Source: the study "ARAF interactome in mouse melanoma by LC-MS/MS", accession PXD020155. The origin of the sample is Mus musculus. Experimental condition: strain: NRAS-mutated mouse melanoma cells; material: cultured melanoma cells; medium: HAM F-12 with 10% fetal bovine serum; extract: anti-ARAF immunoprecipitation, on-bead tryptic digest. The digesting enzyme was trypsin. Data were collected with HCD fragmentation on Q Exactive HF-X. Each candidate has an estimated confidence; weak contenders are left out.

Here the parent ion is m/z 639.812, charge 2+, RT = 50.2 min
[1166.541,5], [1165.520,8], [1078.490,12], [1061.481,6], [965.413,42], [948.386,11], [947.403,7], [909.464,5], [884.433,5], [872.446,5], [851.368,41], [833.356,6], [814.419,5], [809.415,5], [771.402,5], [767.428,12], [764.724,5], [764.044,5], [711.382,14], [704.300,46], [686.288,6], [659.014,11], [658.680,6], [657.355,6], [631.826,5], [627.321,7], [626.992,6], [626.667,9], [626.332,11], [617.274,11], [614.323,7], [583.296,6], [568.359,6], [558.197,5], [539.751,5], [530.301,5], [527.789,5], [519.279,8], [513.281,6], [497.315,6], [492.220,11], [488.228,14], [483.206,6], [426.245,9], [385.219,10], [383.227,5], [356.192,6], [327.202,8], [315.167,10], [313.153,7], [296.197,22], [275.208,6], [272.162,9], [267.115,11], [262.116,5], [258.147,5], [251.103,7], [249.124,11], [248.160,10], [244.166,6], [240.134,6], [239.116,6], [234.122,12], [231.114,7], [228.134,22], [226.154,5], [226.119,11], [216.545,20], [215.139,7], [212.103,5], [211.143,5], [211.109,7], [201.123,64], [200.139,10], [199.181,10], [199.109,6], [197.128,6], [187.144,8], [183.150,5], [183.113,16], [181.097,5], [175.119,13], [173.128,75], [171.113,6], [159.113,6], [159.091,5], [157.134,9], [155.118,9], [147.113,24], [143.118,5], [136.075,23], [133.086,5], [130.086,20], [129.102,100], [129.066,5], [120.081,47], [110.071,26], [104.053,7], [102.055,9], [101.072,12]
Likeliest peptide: LSLNFSECHTK
Confidence: very high, 99%
Cleavages seen: 10 of 10
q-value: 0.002
Organism: Mus musculus
Measured neutral mass: 1277.609 Da
Termini: one end was not made by the enzyme
Stretches of unproven order: none
Annotation:
102.06  immonium E
110.07  immonium H
120.08  immonium F
129.10  y1-H2O
130.09  y1-NH3
147.11  y1
173.13  a2
183.11  b2-H2O
200.14  internal LN-CO
201.12  b2
228.13  internal LN
234.12  internal NF-CO
239.12  internal HT
248.16  y2
262.12  internal NF
296.20  b3-H2O
315.17  internal SLN
385.22  y3
483.21  y8 2+
488.23  y4
539.75  y9 2+
617.27  y5
686.29  y6-H2O
704.30  y6
833.36  y7-H2O
851.37  y7
947.40  y8-H2O
948.39  y8-NH3
965.41  y8
1061.48  y9-NH3
1078.49  y9
1165.52  y10